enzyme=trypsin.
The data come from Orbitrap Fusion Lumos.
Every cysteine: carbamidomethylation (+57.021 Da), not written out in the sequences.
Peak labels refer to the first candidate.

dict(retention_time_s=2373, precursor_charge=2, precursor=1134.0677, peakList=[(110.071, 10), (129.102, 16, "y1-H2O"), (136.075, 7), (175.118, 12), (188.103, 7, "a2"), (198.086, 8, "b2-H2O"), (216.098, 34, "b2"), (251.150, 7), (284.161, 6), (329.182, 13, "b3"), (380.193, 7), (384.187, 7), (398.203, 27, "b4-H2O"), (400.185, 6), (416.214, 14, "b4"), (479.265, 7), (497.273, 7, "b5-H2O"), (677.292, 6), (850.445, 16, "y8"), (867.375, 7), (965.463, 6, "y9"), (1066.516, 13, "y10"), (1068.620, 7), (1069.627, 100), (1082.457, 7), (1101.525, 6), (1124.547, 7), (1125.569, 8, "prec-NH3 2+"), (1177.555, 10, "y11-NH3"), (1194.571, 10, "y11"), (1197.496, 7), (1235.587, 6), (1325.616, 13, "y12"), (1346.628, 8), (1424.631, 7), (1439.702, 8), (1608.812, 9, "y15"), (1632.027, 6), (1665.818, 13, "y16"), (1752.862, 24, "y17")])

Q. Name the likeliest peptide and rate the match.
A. NTLSVSGGLLMQTN(+0.98)GKEFANGK (near certain, 98%)

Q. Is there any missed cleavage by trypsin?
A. 1, after K16.

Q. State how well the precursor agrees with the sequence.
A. Taking 1134.0704 as the calculated m/z, the error equals -2.4 ppm.

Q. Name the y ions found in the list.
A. y8, y9, y10, y11, y12, y15, y16 and y17.